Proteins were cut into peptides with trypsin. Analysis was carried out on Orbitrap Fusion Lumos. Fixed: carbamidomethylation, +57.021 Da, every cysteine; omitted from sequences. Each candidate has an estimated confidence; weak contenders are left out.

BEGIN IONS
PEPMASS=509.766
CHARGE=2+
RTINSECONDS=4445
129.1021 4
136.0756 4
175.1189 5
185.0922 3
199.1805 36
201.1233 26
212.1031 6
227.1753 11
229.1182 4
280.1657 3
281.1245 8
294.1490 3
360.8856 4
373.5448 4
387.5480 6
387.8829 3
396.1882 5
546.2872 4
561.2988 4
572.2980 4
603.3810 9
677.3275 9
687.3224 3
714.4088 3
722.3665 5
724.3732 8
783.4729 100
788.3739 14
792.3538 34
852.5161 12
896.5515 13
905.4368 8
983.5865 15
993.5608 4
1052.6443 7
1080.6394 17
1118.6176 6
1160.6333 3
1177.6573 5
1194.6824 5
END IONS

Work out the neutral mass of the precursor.
1017.517 Da, obtained as 2 × (m/z − 1.00728).

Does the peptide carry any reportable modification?
Nope.

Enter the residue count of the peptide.
Peptide length = 8 residues.

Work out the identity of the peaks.
175.12,y1 +R
546.29,y4 +LEE
677.33,y5 +M
792.35,y6 +D
905.44,y7 +L
227.18,b2 +LL
199.18,a2

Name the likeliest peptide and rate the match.
  LLDMLEER [very strong]

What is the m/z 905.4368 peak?
m/z 905.4368 corresponds to y7, i.e. the last 7 residues (LDMLEER), charge 1+.

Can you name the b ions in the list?
b2.